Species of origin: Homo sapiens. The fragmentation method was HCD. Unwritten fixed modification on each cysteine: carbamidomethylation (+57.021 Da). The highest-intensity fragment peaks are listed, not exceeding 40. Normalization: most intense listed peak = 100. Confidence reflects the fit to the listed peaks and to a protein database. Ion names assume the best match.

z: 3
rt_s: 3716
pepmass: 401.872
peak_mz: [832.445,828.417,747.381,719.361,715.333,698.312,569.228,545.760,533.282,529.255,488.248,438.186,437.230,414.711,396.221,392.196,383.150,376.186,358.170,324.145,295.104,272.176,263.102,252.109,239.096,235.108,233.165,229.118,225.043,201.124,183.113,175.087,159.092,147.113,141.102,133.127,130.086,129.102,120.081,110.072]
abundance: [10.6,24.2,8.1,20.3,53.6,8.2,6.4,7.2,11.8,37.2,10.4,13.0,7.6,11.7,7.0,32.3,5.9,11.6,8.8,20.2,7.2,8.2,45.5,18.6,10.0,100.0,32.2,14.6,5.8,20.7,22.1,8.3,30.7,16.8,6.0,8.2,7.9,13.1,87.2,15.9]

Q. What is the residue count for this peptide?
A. 9 residues.

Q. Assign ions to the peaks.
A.
110.072,immonium H
120.081,immonium F
129.102,y1-H2O
130.086,y1-NH3
147.113,y1
159.092,immonium W
201.124,a2
229.118,b2
235.108,internal DF-CO
252.109,internal HN
263.102,internal DF
324.145,internal WH
358.170,y5^2
376.186,b3
383.150,internal HNM
392.196,y3
414.711,y6^2
437.230,internal LWH
438.186,internal WHN
488.248,y7^2
529.255,y4
545.760,y8^2
569.228,internal WHNM
698.312,y5-NH3
715.333,y5
828.417,y6

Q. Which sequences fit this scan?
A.
* LDFLWHNMK (secure, 99%)

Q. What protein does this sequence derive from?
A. Transducin beta-like protein 3 (TBL3, Q12788), residues 781 to 789.